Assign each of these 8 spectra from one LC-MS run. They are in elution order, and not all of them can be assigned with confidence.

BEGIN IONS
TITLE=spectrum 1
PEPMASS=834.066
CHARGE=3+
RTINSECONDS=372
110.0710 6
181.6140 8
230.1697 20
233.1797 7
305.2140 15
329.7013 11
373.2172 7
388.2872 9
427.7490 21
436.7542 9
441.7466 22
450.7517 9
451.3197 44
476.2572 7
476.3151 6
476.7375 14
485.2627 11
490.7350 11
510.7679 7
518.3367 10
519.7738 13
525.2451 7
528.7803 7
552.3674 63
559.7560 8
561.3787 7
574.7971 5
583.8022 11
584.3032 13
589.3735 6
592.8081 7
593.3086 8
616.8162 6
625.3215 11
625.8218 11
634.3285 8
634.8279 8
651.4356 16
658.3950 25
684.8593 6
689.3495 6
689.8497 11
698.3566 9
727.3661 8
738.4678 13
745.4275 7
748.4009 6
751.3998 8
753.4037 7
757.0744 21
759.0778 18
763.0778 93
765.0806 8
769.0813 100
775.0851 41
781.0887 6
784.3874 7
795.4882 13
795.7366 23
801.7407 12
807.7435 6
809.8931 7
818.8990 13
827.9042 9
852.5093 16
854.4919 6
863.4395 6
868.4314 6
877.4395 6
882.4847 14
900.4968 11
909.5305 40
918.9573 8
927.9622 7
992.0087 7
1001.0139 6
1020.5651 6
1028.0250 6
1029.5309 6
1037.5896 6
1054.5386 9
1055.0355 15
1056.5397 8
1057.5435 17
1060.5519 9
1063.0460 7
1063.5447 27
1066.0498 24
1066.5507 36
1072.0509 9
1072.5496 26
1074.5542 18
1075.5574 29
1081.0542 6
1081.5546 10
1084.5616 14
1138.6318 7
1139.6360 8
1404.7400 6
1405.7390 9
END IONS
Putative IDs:
1. (+304.21)-GRAS(+79.97)SHSSQT(+79.97)QGGGSVTK(+304.21), 80%
2. (+304.21)-GRAS(+79.97)SHS(+79.97)SQTQGGGSVTK(+304.21), 5%
3. (+304.21)-GRASS(+79.97)HSSQT(+79.97)QGGGSVTK(+304.21), 5%
Same sequence; the site is what is uncertain.
Neutral mass: 2499.176 Da
Identified fragments (first sequence):
110.07,immonium H
305.21,tag ion
329.70,b4-H3PO4++
373.22,b5-H3PO4++
441.75,b6-H3PO4++
451.32,y1+
485.26,b7-H3PO4++
490.74,b6++
518.34,b2+
525.25,b7-H2O++
528.78,b8-H3PO4++
552.37,y2+
561.38,a3+
589.37,b3+
592.81,b9-H3PO4++
593.31,b9-H3PO4++ 13C
651.44,y3+
658.40,b4-H3PO4+
738.47,y4+
745.43,b5-H3PO4+
795.49,y5+
852.51,y6+
882.48,b6-H3PO4+
909.53,y7+
1020.57,y8-NH3+
1037.59,y8+

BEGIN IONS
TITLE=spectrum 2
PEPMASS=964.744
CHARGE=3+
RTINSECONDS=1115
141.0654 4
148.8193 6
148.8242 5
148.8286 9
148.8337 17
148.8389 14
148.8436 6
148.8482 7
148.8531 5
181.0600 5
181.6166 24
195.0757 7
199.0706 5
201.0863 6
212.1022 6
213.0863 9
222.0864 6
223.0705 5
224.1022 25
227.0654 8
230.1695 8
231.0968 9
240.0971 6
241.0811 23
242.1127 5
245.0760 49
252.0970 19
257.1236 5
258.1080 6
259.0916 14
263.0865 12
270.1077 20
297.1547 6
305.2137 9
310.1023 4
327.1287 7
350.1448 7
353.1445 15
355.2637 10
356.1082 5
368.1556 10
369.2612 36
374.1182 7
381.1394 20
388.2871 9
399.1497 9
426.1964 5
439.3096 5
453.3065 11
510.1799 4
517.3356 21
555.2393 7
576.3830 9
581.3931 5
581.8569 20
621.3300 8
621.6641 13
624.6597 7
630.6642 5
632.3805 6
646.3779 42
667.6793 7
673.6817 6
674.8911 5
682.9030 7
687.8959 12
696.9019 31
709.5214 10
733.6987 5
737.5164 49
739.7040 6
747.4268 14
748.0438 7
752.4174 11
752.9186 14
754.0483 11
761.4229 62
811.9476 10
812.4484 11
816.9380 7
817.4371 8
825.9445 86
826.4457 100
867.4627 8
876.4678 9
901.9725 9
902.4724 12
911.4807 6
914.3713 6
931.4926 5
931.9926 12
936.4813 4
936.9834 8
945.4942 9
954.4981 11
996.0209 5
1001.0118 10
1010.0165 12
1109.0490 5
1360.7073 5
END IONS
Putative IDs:
1. (+304.21)-K(+304.21)PAQEETEETSS(+79.97)QES(+79.97)AEED, 45%
2. (+304.21)-K(+304.21)PAQEETEETS(+79.97)SQES(+79.97)AEED, 30%
3. (+304.21)-K(+304.21)PAQEETEET(+79.97)SSQES(+79.97)AEED, 10%
Same sequence; the site is what is uncertain.
Neutral mass: 2891.210 Da
Identified fragments (first sequence):
201.09,int. AE
213.09,int. ET-H2O
231.10,int. ET
240.10,int. QE-H2O
241.08,int. EE-H2O
245.08,y2-H2O+
258.11,int. QE
259.09,int. EE
263.09,y2+
297.15,int. PAQ
305.21,tag ion
369.26,b1++
374.12,y3-H2O+
426.20,int. PAQE
453.31,b3++
517.34,b4++
555.24,int. PAQEE
581.86,b5++
646.38,b6++
687.90,b7-H2O++
696.90,b7++
709.52,a1+
737.52,b1+
752.42,b8-H2O++
752.92,b8-H2O++ 13C
761.42,b8++
816.94,b9-H2O++
817.44,b9-NH3++
825.94,b9++
826.45,b9++ 13C
867.46,b10-H2O++
876.47,b10++
954.50,b12-H3PO4++

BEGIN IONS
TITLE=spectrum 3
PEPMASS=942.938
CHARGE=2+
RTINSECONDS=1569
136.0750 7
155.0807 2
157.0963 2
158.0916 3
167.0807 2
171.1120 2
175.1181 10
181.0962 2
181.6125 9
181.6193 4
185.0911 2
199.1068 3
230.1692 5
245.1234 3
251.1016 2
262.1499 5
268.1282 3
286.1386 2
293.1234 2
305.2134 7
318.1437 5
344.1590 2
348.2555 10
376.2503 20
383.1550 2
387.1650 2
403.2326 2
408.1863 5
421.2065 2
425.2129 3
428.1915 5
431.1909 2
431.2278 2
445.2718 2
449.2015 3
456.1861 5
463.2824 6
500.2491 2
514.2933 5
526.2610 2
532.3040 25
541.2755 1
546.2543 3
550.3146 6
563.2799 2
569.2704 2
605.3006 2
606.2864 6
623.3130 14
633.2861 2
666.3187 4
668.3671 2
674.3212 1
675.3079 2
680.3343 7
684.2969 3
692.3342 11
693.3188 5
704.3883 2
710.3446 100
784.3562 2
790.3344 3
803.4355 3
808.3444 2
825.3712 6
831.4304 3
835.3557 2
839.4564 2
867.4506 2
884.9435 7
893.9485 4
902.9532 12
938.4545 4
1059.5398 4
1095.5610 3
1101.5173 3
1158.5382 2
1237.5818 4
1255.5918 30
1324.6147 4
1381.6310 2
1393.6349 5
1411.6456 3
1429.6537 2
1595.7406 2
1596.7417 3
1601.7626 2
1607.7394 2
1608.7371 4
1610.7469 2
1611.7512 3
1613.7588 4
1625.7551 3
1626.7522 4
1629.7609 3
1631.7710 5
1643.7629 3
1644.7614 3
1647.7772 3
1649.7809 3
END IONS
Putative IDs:
1. (+304.21)-ASS(+79.97)PGYIDSPTYSR, 99%
Chemical formula: C73[13C]7H123N18[15N]2O30P
Neutral mass: 1883.861 Da
Stretches of unproven order: none
Identified fragments:
136.08,immonium Y
155.08,int. PG
157.10,int. SP-CO
158.09,y1-NH3+
167.08,int. SP-H2O
171.11,int. PT-CO
175.12,y1+
181.10,int. PT-H2O
185.09,int. SP
199.11,int. PT
245.12,y2-NH3+
251.10,int. YS
262.15,y2+
268.13,int. SPT-H2O
286.14,int. SPT
305.21,tag ion
318.14,int. PGY
348.26,a1+
376.25,b1+
408.19,y3-NH3+
425.21,y3+
431.23,int. PGYI
445.27,b2-H2O+
449.20,int. GYID
463.28,b2+
526.26,y4+
532.30,b3-H3PO4+
546.25,int. PGYID
605.30,y5-H2O+
606.29,y5-NH3+
623.31,y5+
633.29,int. PGYIDS
692.33,y6-H2O+
693.32,y6-NH3+
710.34,y6+
784.36,b5+
808.34,y7-NH3+
825.37,y7+
893.95,parent-H3PO4++
938.45,y8+
1101.52,y9+
1158.54,y10+
1237.58,y11-H2O+
1255.59,y11+
1324.61,y12-H3PO4+
1411.65,y13-H3PO4+

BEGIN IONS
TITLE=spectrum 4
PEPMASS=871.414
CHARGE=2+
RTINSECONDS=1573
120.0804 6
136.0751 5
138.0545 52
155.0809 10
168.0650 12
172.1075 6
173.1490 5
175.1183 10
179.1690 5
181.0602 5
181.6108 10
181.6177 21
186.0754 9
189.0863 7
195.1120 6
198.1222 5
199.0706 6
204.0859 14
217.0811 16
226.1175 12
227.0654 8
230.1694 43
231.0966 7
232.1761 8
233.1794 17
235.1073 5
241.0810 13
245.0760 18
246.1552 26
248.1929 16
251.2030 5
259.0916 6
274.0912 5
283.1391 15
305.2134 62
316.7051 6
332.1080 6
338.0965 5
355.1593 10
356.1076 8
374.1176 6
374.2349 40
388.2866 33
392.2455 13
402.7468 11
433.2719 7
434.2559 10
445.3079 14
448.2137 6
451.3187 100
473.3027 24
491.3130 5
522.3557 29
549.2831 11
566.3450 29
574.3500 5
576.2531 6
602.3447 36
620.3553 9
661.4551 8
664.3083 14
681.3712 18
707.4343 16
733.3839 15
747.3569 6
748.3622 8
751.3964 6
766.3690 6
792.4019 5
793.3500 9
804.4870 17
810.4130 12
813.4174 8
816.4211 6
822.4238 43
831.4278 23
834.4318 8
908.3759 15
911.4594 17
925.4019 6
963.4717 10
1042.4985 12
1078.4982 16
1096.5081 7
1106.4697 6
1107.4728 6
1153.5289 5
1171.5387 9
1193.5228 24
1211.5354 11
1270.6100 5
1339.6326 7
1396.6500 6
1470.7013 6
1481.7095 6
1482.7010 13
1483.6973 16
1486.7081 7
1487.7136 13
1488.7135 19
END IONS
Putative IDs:
1. (+304.21)-S(+79.97)VEMTEDDK(+304.21), 99%
Chemical formula: C57[13C]14H119N12[15N]4O29PS
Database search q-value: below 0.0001
Neutral mass: 1740.813 Da
Stretches of unproven order: none
Identified fragments:
305.21,tag ion
451.32,y1+
473.30,b2-H3PO4+
566.35,y2+
602.34,b3-H3PO4+
681.37,y3+
733.38,b4-H3PO4+
792.40,y4-H2O+
810.41,y4+
822.42,parent-H3PO4++
834.43,b5-H3PO4+
911.46,y5+
963.47,b6-H3PO4+
1042.50,y6+
1078.50,b7-H3PO4+
1153.53,y7-H2O+
1171.54,y7+
1193.52,b8-H3PO4+
1270.61,y8+

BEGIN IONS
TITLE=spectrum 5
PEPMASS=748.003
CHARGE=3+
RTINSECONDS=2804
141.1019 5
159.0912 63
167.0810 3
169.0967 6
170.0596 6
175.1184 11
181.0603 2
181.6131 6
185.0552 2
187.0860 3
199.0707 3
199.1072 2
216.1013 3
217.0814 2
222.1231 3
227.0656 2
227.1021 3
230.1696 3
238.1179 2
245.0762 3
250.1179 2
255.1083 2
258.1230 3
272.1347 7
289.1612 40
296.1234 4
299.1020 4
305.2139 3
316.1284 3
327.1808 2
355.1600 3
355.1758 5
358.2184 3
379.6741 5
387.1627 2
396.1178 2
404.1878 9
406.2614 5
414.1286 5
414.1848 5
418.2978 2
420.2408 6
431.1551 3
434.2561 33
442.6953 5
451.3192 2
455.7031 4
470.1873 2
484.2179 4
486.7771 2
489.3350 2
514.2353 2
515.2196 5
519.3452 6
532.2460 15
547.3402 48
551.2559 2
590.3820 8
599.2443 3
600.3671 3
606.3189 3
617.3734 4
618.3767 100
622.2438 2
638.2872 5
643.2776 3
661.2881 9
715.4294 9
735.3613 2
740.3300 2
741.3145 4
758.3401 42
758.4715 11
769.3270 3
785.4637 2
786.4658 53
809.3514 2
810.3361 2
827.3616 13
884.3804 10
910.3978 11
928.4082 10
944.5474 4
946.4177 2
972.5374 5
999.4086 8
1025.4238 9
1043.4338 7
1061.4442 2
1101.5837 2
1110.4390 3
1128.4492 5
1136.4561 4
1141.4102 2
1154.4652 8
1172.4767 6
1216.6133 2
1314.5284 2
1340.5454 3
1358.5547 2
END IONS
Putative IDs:
1. (+304.21)-ELAPAWEDTS(+79.97)PEQDNR, 99%
Chemical formula: C86[13C]7H142N23[15N]2O37P
Neutral mass: 2240.987 Da
Stretches of unproven order: T9-S10
Identified fragments:
141.10,int. AP-CO
159.09,immonium W
169.10,int. AP
175.12,y1+
199.07,int. DT-H2O
199.11,int. PE-CO
217.08,int. DT
227.07,int. ED-H2O
227.10,int. PE
245.08,int. ED
258.12,int. AW
272.13,y2-NH3+
289.16,y2+
305.21,tag ion
316.13,int. WE
355.16,int. PEQ
355.18,int. PAW
379.67,y6++
387.16,y3-NH3+
404.19,y3+
406.26,a1+
414.18,y7-H3PO4++
431.16,int. WED
434.26,b1+
470.19,int. PEQD
484.22,int. PAWE
514.24,y4-H2O+
515.22,y4-NH3+
519.35,a2+
532.25,y4+
547.34,b2+
590.38,a3+
599.24,int. PAWED
600.37,b3-H2O+
618.38,b3+
643.28,y5-H2O+
661.29,y5+
715.43,b4+
740.33,y6-H2O+
741.31,y6-NH3+
758.34,y6+
758.47,a5+
786.47,b5+
827.36,y7-H3PO4+
928.41,y8-H3PO4+
944.55,a6+
972.54,b6+
1043.43,y9-H3PO4+
1101.58,b7+
1141.41,y9+
1172.48,y10-H3PO4+
1216.61,b8+
1358.55,y11-H3PO4+

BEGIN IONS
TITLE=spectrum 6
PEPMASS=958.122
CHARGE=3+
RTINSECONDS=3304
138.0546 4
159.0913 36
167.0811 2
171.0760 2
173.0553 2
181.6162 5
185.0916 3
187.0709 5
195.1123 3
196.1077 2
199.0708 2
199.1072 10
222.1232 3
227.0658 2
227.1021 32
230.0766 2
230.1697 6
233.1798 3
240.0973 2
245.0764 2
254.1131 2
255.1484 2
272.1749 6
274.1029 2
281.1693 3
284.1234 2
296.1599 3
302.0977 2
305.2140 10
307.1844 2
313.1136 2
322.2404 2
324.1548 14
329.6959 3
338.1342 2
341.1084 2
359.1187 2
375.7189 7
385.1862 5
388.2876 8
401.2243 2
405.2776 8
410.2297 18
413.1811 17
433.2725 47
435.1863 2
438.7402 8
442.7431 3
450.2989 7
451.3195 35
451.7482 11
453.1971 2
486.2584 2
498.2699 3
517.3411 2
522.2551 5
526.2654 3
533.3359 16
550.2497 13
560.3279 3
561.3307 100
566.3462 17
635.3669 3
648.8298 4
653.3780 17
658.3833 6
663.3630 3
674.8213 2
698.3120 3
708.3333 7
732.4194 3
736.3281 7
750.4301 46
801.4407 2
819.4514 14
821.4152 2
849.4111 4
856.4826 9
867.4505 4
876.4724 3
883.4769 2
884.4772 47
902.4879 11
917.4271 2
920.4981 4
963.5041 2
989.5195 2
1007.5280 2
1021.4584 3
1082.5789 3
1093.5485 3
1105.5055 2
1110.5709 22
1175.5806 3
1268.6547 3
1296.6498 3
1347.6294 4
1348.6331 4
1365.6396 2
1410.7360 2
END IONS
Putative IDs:
1. (+304.21)-QQPPEPEWIGDGESTS(+79.97)PSDK(+304.21), 99%
Chemical formula: C109[13C]14H189N26[15N]4O46P
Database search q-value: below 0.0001
Neutral mass: 2871.344 Da
Stretches of unproven order: P4-E5, P6-E7, I9-E13, S14-T15
Identified fragments:
159.09,immonium W
167.08,int. PS-H2O
173.06,int. GD
185.09,int. PS
187.07,int. GE
195.11,int. PP
199.11,int. PE-CO
227.10,int. PE
230.08,int. GDG
274.10,int. GES
302.10,int. DGE
305.21,tag ion
324.15,int. PPE
359.12,int. GDGE
375.72,y4++
405.28,a1+
410.23,y5-H3PO4++
413.18,int. PEW
433.27,b1+
451.32,y1+
453.20,int. PEPE
526.27,int. PEWI
533.34,a2+
550.25,int. PPEPE
561.33,b2+
566.35,y2+
635.37,y3-H2O+
653.38,y3+
658.38,b3+
698.31,int. PEWIGD
732.42,y4-H2O+
736.33,int. PPEPEW
750.43,y4+
819.45,y5-H3PO4+
856.48,a5+
867.45,b5-NH3+
884.48,b5+
917.43,y5+
920.50,y6-H3PO4+
1007.53,y7-H3PO4+
1082.58,a7+
1093.55,b7-NH3+
1105.51,y7+
1110.57,b7+
1268.65,a8+
1296.65,b8+
1365.64,y11-H3PO4+

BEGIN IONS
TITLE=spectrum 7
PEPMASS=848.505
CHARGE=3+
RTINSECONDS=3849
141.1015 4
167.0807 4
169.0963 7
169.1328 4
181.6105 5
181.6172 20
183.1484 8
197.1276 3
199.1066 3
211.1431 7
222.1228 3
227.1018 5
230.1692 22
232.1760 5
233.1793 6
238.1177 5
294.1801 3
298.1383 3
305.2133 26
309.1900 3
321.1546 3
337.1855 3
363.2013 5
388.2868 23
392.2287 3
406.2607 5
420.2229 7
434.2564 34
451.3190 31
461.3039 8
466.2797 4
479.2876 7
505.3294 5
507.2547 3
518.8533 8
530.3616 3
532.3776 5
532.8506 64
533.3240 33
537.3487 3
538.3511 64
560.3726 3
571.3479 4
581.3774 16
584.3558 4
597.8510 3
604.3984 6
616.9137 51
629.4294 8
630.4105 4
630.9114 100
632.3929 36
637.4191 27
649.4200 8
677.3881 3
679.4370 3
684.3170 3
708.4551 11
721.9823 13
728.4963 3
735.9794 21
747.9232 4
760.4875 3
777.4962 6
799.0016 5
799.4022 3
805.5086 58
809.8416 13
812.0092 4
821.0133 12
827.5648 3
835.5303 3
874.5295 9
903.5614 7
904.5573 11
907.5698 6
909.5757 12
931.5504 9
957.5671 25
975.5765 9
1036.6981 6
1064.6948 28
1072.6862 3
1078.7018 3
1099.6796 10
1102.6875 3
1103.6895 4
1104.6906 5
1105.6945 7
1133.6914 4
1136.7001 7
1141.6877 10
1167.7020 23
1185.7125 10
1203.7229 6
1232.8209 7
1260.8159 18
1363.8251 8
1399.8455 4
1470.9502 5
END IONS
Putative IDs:
1. (+304.21)-EVVK(+304.21)PVPITS(+79.97)PAVSK(+304.21), 80%
2. (+304.21)-EVVK(+304.21)PVPIT(+79.97)SPAVSK(+304.21), 15%
Same sequence; the site is what is uncertain.
Neutral mass: 2542.493 Da
Identified fragments (first sequence):
141.10,int. PA-CO
169.10,int. PA
169.13,int. PV-CO
183.15,int. PI-CO
197.13,int. PV
211.14,int. PI
294.18,int. PVP
305.21,tag ion
406.26,a1+
434.26,b1+
451.32,y1+
505.33,a2+
530.36,int. K(+304.21)P
532.38,int. VK(+304.21)
532.85,b4++
533.32,b2+
538.35,y2+
581.38,b5++
604.40,a3+
629.43,int. VK(+304.21)P
630.91,b6++
632.39,b3+
637.42,y3+
679.44,b7++
708.46,y4+
728.50,int. VVK(+304.21)P
735.98,b8++
777.50,b9-H2O++
805.51,y5+
821.01,b10-H3PO4++
874.53,y6-H3PO4+
907.57,y12-H3PO4++
975.58,y7-H3PO4+
1036.70,a4+
1064.69,b4+
1185.71,y9-H3PO4+
1232.82,a6+
1260.82,b6+
1470.95,b8+

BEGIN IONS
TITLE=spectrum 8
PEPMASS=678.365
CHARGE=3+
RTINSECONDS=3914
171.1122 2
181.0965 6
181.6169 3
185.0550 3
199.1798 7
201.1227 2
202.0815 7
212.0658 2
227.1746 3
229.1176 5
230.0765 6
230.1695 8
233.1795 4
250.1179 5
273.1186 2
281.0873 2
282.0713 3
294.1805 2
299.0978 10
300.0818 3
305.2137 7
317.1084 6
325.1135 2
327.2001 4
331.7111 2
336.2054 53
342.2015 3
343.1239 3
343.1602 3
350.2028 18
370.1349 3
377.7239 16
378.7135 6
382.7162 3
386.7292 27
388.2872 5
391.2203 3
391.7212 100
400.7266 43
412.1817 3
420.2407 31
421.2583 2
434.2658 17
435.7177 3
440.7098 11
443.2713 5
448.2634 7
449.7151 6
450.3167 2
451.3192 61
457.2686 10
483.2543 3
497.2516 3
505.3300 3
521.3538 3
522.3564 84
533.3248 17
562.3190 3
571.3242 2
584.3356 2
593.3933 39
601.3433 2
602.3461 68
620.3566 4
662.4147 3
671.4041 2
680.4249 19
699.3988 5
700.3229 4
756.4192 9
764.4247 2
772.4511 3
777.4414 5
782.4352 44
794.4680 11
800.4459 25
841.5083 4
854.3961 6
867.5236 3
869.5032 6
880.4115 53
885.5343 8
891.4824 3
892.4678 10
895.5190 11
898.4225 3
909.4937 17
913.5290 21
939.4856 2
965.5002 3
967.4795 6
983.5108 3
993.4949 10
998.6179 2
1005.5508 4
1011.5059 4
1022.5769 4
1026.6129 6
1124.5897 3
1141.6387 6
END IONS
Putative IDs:
1. (+304.21)-DLS(+79.97)PTLIDNSAAK(+304.21), 99%
Chemical formula: C73[13C]14H148N17[15N]4O31P
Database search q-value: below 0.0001
Neutral mass: 2032.073 Da
Stretches of unproven order: P4-T5
Identified fragments:
199.18,int. LI-CO
201.12,int. ID-CO
202.08,int. NS
227.17,int. LI
229.12,int. ID
230.08,int. DN
273.12,int. NSA
281.09,int. LS(+79.97)
299.10,int. DNS-H2O
305.21,tag ion
317.11,int. DNS
331.71,y4-H2O++
342.20,int. LID
343.16,int. IDN
420.24,b1+
451.32,y1+
505.33,a2+
522.36,y2+
533.32,b2+
593.39,y3+
602.35,b3-H3PO4+
662.41,y4-H2O+
680.42,y4+
699.40,b4-H3PO4+
700.32,b3+
777.44,y5-NH3+
794.47,y5+
800.45,b5-H3PO4+
880.41,b5-H2O+
891.48,y6-H2O+
892.47,y6-NH3+
898.42,b5+
909.49,y6+
913.53,b6-H3PO4+
983.51,a6+
993.49,b6-H2O+
1005.55,y7-NH3+
1011.51,b6+
1022.58,y7+
1026.61,b7-H3PO4+
1124.59,b7+
1141.64,b8-H3PO4+

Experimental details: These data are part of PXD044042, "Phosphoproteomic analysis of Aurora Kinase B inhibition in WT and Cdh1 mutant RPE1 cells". Species sampled: Homo sapiens. Sample conditions: strain: RPE1; material: cells; tmt mix: wild type and Cdh1 mutant, barasertib and untreated. For digestion, trypsin was used. The mass spectrometer used was Orbitrap Eclipse, with HCD as the fragmentation method.